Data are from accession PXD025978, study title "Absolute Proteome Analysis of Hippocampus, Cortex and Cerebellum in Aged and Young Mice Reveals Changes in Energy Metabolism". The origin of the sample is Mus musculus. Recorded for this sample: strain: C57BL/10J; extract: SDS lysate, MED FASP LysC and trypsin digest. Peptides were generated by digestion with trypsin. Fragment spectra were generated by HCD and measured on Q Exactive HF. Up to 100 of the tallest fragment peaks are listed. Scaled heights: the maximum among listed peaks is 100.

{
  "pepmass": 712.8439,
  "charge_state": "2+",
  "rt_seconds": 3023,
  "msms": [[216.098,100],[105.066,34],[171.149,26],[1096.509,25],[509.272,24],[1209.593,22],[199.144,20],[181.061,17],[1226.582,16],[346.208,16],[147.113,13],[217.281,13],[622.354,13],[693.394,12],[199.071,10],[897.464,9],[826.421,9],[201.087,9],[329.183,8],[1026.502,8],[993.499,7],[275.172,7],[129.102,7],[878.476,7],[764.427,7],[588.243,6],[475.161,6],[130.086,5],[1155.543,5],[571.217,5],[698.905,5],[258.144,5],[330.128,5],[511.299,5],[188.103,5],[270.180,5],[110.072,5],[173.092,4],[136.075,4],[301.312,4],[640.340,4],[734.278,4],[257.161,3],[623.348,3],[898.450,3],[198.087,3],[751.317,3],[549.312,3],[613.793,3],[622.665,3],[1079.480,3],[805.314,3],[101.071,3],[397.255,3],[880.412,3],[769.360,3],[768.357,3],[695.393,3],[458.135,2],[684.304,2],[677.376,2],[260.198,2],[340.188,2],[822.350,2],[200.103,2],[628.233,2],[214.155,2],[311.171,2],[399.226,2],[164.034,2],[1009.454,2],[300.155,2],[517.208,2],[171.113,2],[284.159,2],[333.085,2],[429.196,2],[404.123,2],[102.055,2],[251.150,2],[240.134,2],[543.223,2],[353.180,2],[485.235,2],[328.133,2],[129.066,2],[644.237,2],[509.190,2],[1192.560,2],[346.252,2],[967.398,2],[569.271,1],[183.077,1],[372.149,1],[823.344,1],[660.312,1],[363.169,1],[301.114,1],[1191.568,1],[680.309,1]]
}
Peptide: SQICDNAALYAQK
Confidence: near certain
Other possibilities: none found
Chemical formula: C60H97N17O21S
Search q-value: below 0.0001
From protein: Exportin-2 (Cse1l, Q9ERK4)
Location: 269-281
Organism: Mus musculus
Neutral mass: 1423.673 Da
Peak annotations: 147.113 y1 +K | 275.172 y2 +Q | 346.208 y3 +A | 509.272 y4 +Y | 622.354 y5 +L | 693.394 y6 +A | 764.427 y7 +A | 878.476 y8 +N | 993.499 y9 +D | 1096.509 y10 +C | 1209.593 y11 +I | 216.098 b2 +SQ | 329.183 b3 +I | 1079.480 b10 | 129.102 y1-H2O | 130.086 y1-NH3 | 257.161 y2-H2O | 258.144 y2-NH3 | 1192.560 y11-NH3 | 198.087 b2-H2O | 199.071 b2-NH3 | 311.171 b3-H2O | 644.237 b6-NH3 | 188.103 a2 | 200.103 int AQ | 301.114 int DNA | 333.085 int CDN | 363.169 int YAQ | 372.149 int DNAA | 404.123 int CDNA | 101.071 imm(Q) | 136.075 imm(Y)